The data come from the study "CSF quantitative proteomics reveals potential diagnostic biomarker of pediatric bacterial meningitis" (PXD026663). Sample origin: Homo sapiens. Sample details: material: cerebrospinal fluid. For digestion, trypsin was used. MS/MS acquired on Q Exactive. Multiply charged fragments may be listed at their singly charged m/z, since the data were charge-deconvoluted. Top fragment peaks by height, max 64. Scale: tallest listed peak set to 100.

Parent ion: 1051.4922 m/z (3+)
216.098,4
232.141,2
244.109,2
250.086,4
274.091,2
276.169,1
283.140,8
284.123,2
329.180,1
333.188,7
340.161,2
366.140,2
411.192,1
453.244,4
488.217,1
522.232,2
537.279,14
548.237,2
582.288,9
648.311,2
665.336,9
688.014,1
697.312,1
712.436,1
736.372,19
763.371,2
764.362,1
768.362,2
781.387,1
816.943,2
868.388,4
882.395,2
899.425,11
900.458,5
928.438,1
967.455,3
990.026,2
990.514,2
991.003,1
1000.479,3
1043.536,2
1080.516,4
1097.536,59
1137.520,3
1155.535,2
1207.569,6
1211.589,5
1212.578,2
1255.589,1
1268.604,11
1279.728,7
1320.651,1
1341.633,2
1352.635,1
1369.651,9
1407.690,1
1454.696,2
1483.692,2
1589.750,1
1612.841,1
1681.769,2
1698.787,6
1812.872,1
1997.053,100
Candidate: QAPGQGLEWMGWINTNTGNPTYAQGFTGR
Certainty: 0.99
PTMs: none
Elemental formula: C139H202N40O43S
Calculated monoisotopic mass: 3151.4570 Da
Error: -0.7 ppm
Explained intensity: 53%
Cleavages seen: 15 of 28
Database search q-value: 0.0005
Protein match: Immunoglobulin heavy variable 7-4-1 (IGHV7-4-1, A0A0J9YVY3)
Residues: 58-86
Organism: Homo sapiens
Peak assignments:
| m/z | ion |
|---|---|
| 216.098 | internal NT |
| 232.141 | y2 |
| 244.109 | internal GW |
| 283.140 | internal PGQ |
| 329.180 | internal INT |
| 333.188 | y3 |
| 340.161 | internal PGQG |
| 453.244 | internal PGQGL |
| 522.232 | b6-NH3 |
| 537.279 | y5 |
| 582.288 | internal PGQGLE |
| 648.311 | y6-NH3 |
| 665.336 | y6 |
| 736.372 | y7 |
| 763.371 | b8-H2O |
| 764.362 | b8-NH3 |
| 781.387 | b8 |
| 967.455 | b9 |
| 1000.479 | y9 |
| 1080.516 | y10-NH3 |
| 1097.536 | y10 |
| 1137.520 | b11-H2O |
| 1155.535 | b11 |
| 1211.589 | y11 |
| 1268.604 | y12 |
| 1352.635 | y13-NH3 |
| 1369.651 | y13 |
| 1454.696 | b13 |
| 1483.692 | y14 |
| 1681.769 | y16-NH3 |
| 1698.787 | y16 |